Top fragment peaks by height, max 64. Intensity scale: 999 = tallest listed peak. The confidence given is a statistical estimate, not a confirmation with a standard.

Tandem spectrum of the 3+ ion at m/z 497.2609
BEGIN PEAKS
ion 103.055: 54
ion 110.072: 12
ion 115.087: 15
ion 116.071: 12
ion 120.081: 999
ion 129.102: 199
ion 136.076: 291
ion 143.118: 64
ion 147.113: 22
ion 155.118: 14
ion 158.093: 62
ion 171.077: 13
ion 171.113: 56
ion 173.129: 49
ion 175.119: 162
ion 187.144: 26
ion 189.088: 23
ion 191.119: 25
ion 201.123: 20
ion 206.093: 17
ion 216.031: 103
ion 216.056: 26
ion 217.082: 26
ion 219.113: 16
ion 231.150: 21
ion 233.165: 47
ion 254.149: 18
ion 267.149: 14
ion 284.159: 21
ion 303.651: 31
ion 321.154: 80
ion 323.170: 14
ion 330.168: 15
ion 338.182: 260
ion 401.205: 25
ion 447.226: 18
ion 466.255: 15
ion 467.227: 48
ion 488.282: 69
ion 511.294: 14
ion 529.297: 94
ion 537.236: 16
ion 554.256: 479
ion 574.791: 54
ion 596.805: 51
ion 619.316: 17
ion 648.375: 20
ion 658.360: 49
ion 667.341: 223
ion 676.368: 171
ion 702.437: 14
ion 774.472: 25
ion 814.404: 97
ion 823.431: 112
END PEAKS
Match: KTDLAFFLSEYR
Posterior probability: 0.99
PTMs: none | Calculated monoisotopic mass: 1488.7613 Da | Precursor error: -0.3 ppm | Explained intensity: 76% | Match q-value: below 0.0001 | From protein: Tyrosine recombinase XerS (xerS, O69155) | Residues: 266-277 | Organism: Streptococcus mutans | Precursor neutral mass: 1488.761 Da | Residues the ladder does not order: K1-A5
Fragment matches: [(120.081, "Imm-F"), (136.076, "Imm-Y"), (158.093, "y1-NH3"), (173.129, "int(LS-CO)"), (175.119, "y1"), (189.088, "int(TD-CO)"), (191.119, "int(AF-CO)"), (201.123, "int(LS)"), (217.082, "int(TD)"), (219.113, "int(AF)"), (321.154, "y2-NH3"), (330.168, "int(TDL)"), (338.182, "y2"), (401.205, "int(TDLA)"), (447.226, "int(DLAF)"), (467.227, "y3"), (529.297, "b5"), (554.256, "y4"), (648.375, "a6"), (658.360, "b6-H2O"), (667.341, "y5"), (676.368, "b6"), (814.404, "y6"), (823.431, "b7")]

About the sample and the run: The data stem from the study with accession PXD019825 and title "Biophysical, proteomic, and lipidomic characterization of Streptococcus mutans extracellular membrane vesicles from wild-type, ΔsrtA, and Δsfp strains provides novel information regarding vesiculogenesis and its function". Sample: Streptococcus mutans serotype C. Sample details: material: cytoplasmic membrane; medium: Terleckyj defined medium; genotype: srtA deletion. Protease used: trypsin. Instrument | Q Exactive HF.